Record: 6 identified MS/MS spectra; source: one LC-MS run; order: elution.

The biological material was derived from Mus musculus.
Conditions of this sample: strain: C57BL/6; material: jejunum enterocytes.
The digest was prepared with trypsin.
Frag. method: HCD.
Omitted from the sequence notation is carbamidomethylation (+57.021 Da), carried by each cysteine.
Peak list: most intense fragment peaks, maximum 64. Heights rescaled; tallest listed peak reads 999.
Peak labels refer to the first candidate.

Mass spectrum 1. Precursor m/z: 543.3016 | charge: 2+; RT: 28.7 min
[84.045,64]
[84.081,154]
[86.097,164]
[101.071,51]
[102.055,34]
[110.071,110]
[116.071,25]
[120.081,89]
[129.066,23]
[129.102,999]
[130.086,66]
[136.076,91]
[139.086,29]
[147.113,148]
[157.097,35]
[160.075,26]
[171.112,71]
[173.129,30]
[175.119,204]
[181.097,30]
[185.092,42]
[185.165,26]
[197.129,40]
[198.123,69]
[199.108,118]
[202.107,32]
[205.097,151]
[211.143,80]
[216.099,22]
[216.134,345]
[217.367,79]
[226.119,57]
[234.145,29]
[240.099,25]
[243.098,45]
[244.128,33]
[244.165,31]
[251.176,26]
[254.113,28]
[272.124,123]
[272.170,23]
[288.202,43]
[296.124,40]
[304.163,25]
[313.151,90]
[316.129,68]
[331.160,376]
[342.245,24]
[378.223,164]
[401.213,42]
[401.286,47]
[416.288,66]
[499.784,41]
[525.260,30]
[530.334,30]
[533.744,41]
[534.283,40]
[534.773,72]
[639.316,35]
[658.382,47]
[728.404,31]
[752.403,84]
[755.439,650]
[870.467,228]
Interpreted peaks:
mz,ion
175.12,y1+ +R
288.20,y2+ +L
401.29,y3+ +I
530.33,y4+ +E
658.38,y5+ +Q
755.44,y6+ +P
378.22,y6++
870.47,y7+ +D
499.78,y8++ +K
216.13,b2+ +SK
331.16,b3+ +D
198.12,b2-H2O+
199.11,b2-NH3+
313.15,b3-H2O+
226.12,PQ internal
244.13,KD internal
84.05,imm E-H2O
84.08,imm K-NH3
86.10,imm L/I
101.07,imm Q
102.06,imm E
Top candidate: SKDPQEILR (0.99)
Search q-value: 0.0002
Species: Mus musculus

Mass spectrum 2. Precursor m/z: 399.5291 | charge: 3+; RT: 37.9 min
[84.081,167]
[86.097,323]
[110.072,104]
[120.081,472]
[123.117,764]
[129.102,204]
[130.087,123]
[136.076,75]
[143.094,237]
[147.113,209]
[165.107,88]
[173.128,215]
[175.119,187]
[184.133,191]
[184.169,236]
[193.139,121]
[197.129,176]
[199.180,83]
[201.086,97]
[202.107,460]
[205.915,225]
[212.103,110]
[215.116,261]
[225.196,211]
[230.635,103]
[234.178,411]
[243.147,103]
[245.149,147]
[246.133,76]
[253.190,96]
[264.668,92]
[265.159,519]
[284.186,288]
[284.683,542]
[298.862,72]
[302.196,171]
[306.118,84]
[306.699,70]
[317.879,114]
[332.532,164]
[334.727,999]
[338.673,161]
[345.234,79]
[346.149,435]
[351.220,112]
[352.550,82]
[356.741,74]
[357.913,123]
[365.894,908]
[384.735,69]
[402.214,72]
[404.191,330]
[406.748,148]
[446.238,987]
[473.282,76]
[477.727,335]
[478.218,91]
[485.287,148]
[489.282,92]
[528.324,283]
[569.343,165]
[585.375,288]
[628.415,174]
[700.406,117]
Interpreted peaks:
mz,ion
175.12,y1+ +R
230.64,y3++ +RE
338.67,y5++ +TD
404.19,y6++ +M
477.73,y7++ +F
86.10,imm L/I
120.08,imm F
Top candidate: ELFMTDRER (0.90)
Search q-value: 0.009
Species: Mus musculus

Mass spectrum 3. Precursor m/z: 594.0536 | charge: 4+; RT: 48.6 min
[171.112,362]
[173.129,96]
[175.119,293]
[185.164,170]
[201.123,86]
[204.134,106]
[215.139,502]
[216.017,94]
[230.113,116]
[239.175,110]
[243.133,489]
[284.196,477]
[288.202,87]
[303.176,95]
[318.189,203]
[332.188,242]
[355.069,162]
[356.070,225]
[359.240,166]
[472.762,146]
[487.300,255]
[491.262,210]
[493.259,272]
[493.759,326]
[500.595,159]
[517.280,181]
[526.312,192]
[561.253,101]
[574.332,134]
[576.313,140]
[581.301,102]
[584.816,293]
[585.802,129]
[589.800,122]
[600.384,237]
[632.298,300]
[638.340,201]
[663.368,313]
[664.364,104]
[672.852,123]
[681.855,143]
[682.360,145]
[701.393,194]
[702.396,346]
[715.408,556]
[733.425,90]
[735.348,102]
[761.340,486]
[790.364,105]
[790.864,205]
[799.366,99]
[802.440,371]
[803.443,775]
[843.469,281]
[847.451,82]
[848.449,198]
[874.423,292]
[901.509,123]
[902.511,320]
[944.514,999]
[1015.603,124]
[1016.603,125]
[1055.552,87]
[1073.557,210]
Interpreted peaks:
mz,ion
175.12,y1+ +R
303.18,y3+ +GA
561.25,y5+ +EE
632.30,y6+ +A
761.34,y7+ +E
874.42,y8+ +L
735.35,y13++
799.37,y14++ +Q
526.31,b4+
663.37,b5+ +H
332.19,b5++
517.28,b8++ +IQE
638.34,b10++ +LE
681.86,b11++ +S
500.60,b12+++ +H
581.30,b14+++ +LE
790.36,y14-H2O++
790.86,y14-NH3++
672.85,b11-H2O++
589.80,parent-NH3++++
682.36,b11++ isotope
Top candidate: RLQQHIQELESHLEAEEGAR (0.99)
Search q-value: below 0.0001
Species: Mus musculus
Apparently also in the isolation window: IETQDIQALR (2+), giving b2+ 243.13, y2+ 288.20, y3+ 359.24, y4+ 487.30, y5+ 600.38, y6+ 715.41, y7+ 843.47, y8+ 944.51, y9+ 1073.56

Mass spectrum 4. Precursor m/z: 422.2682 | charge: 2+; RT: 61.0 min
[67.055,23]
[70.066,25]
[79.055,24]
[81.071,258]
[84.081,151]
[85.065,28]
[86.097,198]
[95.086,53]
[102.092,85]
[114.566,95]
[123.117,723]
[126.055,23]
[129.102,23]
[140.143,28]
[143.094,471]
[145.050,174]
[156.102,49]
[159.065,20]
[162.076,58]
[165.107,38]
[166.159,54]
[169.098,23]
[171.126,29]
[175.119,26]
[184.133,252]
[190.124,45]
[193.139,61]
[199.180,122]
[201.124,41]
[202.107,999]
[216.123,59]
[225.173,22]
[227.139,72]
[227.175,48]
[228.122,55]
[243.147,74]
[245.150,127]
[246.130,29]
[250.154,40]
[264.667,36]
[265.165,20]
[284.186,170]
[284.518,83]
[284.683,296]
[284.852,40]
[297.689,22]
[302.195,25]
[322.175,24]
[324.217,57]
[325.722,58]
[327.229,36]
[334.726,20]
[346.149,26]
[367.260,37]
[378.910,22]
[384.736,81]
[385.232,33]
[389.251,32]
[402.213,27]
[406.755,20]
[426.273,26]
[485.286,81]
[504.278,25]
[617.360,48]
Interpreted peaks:
mz,ion
175.12,y1+ +R
389.25,y3+ +LT
504.28,y4+ +D
617.36,y5+ +I
227.18,b2+ +IL
199.18,a2+
86.10,imm L/I
Top candidate: ILIDLTR (0.90)
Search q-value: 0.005

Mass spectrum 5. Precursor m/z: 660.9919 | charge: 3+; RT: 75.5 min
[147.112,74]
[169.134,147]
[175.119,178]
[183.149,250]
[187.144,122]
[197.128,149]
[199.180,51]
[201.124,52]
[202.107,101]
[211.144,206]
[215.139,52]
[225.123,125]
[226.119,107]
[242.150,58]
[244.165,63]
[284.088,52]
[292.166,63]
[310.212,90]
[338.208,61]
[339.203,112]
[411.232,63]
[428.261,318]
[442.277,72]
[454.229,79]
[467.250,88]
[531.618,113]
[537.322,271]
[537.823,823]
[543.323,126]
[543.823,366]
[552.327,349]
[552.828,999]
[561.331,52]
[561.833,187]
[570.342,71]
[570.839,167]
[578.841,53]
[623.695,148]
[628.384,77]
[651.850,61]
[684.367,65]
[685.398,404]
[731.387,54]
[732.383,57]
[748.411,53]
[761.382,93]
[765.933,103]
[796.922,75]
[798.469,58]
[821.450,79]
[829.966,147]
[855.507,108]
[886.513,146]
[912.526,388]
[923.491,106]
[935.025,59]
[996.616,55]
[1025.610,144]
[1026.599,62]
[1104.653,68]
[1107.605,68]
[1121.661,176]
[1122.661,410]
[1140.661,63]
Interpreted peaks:
mz,ion
175.12,y1+ +R
442.28,y4+ +LGP
923.49,y8+
1107.61,y10+ +AI
684.37,y12++ +LM[Oxidation]
796.92,y14++ +PQ
284.09,b3-H2O+
Top candidate: EGDSPQLM[Oxidation]AIMNHVLGPR (0.90)
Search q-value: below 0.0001
Species: Mus musculus
Apparently also in the isolation window: LPLQDVYKIGGIGTVPVGR (3+), giving b2+ 211.14, y4+ 428.26, y7+ 685.40, y9+ 855.51, y10+ 912.53, y11+ 1025.61

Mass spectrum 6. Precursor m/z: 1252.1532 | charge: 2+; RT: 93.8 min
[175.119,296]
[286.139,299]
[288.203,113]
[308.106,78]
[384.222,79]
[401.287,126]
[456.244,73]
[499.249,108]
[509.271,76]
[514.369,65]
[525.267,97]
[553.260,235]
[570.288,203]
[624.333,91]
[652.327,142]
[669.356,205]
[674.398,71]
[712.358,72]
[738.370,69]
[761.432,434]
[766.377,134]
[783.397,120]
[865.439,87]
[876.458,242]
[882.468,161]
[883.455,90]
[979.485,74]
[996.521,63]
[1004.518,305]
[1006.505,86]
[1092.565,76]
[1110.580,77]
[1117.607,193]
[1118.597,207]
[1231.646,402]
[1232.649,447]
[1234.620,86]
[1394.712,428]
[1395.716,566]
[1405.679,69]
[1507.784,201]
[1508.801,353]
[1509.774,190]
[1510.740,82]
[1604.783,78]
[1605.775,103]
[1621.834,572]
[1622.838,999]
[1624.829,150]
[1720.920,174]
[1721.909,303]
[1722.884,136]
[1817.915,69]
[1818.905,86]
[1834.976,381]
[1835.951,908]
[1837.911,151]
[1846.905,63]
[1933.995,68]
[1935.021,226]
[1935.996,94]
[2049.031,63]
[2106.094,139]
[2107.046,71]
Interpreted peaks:
mz,ion
175.12,y1+ +R
288.20,y2+ +I
401.29,y3+ +L
514.37,y4+ +L
674.40,y5+ +C
761.43,y6+ +S
876.46,y7+ +D
1004.52,y8+ +Q
1117.61,y9+ +L
1231.65,y10+ +N
1394.71,y11+ +Y
1507.78,y12+ +L
1621.83,y13+ +N
1720.92,y14+ +V
1934.00,y16+ +VN
286.14,b3+ +VAD
456.24,b5+ +LG
570.29,b6+ +N
669.36,b7+ +V
783.40,b8+ +N
882.47,b9+ +V
996.52,b10+ +N
1817.92,y15-NH3+
553.26,b6-NH3+
652.33,b7-NH3+
766.38,b8-NH3+
865.44,b9-NH3+
979.49,b10-NH3+
1092.57,b11-NH3+
384.22,LGNV internal
1232.65,y10+ isotope
1395.72,y11+ isotope
1622.84,y13+ isotope
1721.91,y14+ isotope
1818.91,y15-NH3+ isotope
Top candidate: VADLGNVNVNLYNLQDSCLLIR (0.99)
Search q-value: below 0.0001
Species: Mus musculus